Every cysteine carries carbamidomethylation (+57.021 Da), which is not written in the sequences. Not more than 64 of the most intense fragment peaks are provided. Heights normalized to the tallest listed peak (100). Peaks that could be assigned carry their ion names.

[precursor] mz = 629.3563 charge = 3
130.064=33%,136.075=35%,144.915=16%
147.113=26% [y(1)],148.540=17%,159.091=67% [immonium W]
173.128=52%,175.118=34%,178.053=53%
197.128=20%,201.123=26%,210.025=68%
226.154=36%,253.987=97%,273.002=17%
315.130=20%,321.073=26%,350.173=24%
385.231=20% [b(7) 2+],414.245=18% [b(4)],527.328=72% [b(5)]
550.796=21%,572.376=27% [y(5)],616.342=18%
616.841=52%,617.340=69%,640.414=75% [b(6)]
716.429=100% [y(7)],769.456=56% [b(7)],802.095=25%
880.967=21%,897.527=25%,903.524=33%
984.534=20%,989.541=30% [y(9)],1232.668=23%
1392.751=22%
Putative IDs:
- GRTVIIEQSWGSPKVTK (0.99)
Chemical formula: C84H140N24O25 | Mass error: +2.6 ppm | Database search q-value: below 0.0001 | Precursor neutral mass: 1885.047 Da | Order not fixed by the main ion series: G1-V4, S9-W10, G11-S12, P13-T16

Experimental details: The study covers Homo sapiens and Mus musculus. Digestion was done with trypsin. For these measurements the instrument was Q Exactive.